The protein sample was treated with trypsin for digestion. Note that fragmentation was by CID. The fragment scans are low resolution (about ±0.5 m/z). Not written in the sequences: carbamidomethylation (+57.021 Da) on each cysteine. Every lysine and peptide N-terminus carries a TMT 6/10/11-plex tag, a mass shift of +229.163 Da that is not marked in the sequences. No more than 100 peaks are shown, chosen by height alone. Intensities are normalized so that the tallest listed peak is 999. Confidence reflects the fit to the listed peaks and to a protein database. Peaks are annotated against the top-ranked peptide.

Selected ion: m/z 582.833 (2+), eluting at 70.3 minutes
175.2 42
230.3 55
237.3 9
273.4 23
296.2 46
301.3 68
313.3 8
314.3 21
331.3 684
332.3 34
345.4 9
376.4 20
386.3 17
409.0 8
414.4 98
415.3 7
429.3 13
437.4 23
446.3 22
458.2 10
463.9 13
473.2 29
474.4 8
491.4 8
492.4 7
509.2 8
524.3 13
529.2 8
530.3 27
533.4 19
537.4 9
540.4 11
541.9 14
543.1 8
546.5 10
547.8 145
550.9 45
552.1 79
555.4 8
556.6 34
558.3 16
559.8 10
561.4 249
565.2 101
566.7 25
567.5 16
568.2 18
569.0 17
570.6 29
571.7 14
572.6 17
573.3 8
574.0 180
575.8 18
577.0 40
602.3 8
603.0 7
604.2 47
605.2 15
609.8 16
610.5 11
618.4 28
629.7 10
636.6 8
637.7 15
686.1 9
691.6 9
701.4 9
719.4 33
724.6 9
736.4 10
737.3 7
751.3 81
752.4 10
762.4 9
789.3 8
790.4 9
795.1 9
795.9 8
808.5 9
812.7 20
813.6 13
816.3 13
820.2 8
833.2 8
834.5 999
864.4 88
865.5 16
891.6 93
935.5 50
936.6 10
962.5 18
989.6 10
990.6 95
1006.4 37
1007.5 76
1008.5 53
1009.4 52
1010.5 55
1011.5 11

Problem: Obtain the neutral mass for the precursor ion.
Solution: It is 1163.651 Da, since (m/z − 1.00728) × 2 gives that value.

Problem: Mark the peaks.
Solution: y1 = 175.2, a1 = 273.4, b1 = 301.3, y3-NH3 = 314.3, y3 = 331.3, b2 = 414.4, b2+i = 415.3, y4 = 446.3, y5-NH3 = 530.3, b3 = 561.4, precursor-H2O^2 = 574.0, b4 = 618.4, b5 = 719.4, y7 = 751.3, y7+i = 752.4, b6 = 834.5, y8 = 864.4, y8+i = 865.5, b7 = 891.6, b8 = 990.6

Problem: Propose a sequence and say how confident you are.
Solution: ALFGTDGVR
ID confidence: 99%
Competing matches: n/a

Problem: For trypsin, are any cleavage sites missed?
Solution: No.

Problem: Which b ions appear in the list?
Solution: b1, b2, b3, b4, b5, b6, b7 and b8.

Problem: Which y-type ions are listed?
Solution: y1, y3, y4, y7 and y8.